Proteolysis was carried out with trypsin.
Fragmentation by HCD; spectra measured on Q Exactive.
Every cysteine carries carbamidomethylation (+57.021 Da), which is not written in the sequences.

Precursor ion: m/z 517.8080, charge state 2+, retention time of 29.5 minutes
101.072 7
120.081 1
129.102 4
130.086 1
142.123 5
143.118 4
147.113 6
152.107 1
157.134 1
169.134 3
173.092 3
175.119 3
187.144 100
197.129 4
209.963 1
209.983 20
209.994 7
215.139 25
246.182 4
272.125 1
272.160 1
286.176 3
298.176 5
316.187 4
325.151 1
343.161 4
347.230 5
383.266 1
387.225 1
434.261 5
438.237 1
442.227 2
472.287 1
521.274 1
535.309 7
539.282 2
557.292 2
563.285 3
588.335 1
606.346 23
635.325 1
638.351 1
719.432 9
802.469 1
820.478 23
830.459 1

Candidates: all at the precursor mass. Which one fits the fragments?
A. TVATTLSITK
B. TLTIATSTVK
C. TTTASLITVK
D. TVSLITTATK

B = TLTIATSTVK.

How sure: 99%
Annotation:
147.113 → y1
246.182 → y2
347.230 → y3
434.261 → y4
535.309 → y5
606.346 → y6
719.432 → y7
820.478 → y8
215.139 → b2
316.187 → b3
129.102 → y1-H2O
130.086 → y1-NH3
588.335 → y6-H2O
802.469 → y8-H2O
197.129 → b2-H2O
298.176 → b3-H2O
187.144 → a2
173.092 → internal AT
286.176 → internal TIA
387.225 → internal TIAT